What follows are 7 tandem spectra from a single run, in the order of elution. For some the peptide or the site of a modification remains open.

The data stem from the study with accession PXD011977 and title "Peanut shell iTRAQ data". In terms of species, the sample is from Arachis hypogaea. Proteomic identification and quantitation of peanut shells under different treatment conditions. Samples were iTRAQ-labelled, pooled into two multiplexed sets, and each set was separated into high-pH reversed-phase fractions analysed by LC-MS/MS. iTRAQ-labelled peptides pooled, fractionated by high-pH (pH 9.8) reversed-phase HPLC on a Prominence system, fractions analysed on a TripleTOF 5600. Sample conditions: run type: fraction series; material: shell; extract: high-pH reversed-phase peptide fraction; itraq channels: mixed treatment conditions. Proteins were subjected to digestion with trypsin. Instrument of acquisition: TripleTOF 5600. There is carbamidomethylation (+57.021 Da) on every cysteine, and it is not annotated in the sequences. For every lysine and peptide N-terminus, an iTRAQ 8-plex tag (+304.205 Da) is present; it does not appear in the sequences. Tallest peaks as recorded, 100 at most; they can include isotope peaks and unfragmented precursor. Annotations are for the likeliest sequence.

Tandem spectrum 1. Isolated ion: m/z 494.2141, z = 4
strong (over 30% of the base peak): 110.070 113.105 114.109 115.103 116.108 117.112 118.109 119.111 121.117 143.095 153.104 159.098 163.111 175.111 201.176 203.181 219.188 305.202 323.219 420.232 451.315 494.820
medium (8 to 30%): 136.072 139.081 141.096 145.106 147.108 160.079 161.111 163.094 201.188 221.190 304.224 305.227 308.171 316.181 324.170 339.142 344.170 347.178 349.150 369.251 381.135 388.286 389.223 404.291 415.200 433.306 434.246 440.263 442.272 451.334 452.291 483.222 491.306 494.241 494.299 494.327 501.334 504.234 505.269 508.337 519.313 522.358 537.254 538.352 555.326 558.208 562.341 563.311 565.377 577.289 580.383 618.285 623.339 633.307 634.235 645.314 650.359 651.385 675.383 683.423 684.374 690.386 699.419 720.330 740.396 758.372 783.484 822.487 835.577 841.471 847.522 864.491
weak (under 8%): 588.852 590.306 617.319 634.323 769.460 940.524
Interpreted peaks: -
Call: no peptide assigned

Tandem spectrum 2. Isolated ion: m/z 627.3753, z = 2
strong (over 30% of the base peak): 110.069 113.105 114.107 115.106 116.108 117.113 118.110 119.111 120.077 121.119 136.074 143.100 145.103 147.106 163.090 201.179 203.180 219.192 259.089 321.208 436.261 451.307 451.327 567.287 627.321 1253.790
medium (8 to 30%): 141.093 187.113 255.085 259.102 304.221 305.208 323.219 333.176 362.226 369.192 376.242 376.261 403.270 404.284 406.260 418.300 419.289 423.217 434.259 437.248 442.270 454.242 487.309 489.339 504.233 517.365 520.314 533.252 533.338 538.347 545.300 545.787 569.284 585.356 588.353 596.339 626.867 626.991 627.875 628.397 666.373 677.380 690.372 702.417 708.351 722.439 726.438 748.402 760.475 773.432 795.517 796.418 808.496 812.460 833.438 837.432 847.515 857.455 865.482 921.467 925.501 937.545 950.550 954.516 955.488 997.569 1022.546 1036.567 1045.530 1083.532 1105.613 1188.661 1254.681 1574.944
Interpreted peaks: -
Call: unidentified

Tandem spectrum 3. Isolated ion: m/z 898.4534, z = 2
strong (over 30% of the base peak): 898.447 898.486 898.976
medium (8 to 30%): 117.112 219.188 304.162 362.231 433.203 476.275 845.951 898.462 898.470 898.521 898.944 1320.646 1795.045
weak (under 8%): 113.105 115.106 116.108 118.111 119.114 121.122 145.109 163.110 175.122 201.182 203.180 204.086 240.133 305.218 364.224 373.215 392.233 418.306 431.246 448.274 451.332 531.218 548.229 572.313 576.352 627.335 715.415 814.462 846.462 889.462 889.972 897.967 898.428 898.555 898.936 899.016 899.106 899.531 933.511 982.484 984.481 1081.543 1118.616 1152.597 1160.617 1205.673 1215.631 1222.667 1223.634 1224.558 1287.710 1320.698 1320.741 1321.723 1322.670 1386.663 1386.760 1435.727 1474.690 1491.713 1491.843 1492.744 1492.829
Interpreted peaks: -
Call: none found

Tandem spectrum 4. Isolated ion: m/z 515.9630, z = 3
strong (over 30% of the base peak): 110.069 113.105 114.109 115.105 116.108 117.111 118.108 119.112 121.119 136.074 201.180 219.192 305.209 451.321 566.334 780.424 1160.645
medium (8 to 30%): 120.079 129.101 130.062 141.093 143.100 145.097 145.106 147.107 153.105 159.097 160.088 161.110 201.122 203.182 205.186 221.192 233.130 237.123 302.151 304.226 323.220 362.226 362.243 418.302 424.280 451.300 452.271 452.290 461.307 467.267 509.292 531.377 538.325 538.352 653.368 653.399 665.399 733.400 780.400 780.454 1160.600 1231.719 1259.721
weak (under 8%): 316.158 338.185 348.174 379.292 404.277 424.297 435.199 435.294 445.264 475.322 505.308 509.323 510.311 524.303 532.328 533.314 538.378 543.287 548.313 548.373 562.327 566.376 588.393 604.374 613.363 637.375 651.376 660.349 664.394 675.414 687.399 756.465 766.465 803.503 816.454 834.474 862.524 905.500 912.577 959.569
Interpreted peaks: -
Call: unknown

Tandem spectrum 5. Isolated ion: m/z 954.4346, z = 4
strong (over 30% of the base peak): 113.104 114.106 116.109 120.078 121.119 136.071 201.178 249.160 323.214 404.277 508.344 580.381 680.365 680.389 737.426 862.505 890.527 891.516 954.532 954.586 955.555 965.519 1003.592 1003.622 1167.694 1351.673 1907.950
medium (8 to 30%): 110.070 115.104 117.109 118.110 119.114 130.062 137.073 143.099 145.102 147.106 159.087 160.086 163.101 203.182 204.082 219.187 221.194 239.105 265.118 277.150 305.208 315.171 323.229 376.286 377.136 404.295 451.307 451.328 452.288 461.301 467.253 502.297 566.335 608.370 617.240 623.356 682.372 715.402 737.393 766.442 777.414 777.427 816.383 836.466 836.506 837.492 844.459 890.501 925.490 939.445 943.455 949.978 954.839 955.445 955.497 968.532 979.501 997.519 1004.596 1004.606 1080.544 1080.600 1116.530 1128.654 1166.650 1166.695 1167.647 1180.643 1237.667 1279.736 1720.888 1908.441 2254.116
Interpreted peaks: -
Call: no confident match

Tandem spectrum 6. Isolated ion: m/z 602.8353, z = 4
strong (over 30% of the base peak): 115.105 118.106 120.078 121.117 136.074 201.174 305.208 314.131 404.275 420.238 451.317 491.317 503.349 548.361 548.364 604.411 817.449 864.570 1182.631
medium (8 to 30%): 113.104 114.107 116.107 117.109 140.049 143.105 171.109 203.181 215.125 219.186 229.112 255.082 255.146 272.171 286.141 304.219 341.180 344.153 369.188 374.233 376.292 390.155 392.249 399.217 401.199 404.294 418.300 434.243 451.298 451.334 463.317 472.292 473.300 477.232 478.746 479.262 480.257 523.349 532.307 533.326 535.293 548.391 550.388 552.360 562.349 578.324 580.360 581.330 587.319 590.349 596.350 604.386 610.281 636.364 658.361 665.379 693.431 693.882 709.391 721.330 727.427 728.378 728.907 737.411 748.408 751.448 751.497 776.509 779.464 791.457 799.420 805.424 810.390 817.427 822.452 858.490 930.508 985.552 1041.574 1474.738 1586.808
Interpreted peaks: -
Call: no reliable match

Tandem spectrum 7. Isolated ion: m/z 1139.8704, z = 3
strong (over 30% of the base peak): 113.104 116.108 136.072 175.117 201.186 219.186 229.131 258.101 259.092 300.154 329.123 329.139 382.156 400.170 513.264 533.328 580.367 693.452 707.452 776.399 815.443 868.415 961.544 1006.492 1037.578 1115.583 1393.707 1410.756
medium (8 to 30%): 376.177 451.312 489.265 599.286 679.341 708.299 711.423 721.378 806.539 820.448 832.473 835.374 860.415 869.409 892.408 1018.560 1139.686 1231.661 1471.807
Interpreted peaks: -
Call: unidentified